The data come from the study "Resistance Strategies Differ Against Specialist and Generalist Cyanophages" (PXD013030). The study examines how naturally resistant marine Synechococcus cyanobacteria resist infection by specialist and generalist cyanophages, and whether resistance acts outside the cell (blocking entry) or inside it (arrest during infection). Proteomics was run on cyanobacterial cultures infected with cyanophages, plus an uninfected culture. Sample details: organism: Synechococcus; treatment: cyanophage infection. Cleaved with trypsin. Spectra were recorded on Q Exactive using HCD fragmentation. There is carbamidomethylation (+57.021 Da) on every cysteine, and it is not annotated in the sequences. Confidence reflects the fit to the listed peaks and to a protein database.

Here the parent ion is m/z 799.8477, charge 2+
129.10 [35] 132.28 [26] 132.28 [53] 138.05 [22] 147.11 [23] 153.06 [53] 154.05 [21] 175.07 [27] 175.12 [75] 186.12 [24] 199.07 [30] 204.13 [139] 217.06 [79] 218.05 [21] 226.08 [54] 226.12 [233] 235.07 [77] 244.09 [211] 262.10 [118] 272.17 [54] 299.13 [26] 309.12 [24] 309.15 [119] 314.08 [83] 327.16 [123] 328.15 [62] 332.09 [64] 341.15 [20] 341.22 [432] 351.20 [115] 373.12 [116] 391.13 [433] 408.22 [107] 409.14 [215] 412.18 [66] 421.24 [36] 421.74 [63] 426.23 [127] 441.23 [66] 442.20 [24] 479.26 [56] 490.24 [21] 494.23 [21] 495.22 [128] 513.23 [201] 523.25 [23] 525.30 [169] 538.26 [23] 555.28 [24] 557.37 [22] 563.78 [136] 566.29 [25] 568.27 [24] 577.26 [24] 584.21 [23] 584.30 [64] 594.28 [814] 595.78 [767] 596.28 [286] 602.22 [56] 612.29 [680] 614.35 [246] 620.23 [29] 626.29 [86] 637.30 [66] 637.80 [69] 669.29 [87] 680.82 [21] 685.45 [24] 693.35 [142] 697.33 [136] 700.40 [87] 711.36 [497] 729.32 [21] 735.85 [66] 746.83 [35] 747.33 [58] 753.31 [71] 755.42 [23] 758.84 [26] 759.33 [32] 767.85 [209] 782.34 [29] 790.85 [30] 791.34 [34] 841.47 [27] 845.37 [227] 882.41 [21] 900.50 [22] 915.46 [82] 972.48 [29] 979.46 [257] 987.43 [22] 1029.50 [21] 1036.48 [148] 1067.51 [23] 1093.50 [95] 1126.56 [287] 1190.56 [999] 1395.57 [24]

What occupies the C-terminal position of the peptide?
Lysine, symbol K.

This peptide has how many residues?
Its length is 16 residues.

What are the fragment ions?
147.11 (y_1 +K), 204.13 (y_2 +G), 351.20 (y_3 +F), 479.26 (y_4 +Q), 626.29 (y_5 +M(+15.99)), 697.33 (y_6 +A), 882.41 (y_8 +GQ), 979.46 (y_9 +P), 490.24 (y_9^2), 1036.48 (y_10 +G), 1093.50 (y_11 +G), 1190.56 (y_12 +P), 595.78 (y_12^2), 669.29 (y_13^2 +M(+15.99)), 175.07 (b_2 +SS), 262.10 (b_3 +S), 409.14 (b_4 +M(+15.99)), 620.23 (b_7 +PGG), 1395.57 (b_14), 129.10 (y_1-18), 186.12 (y_2-18), 915.46 (y_9-64), 972.48 (y_10-64), 1029.50 (y_11-64), 1126.56 (y_12-64), 563.78 (y_12-64^2), 637.30 (y_13-64^2), 747.33 (y_15-18^2), 244.09 (b_3-18), 391.13 (b_4-18), 602.22 (b_7-18), 767.85 (precursor-64^2), 790.85 (precursor-18^2), 309.15 (internal-PGGP), 494.23 (internal-PGGPGQ), 791.34 (precursor-18^2 isotope)

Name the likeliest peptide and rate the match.
SSSM(+15.99)PGGPGQAM(+15.99)QFGK - almost certain

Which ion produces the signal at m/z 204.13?
m/z: 204.13 | Ion: y_2 | Description: the last 2 residues (GK), charge 1+

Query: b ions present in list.
b2, b3, b4, b7 and b14.

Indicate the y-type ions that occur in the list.
y1, y2, y3, y4, y5, y6, y8, y9, y10, y11, y12 and y13.

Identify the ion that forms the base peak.
The ion y_12 accounts for m/z 1190.56: the last 12 residues (PGGPGQAMQFGK), charge 1+.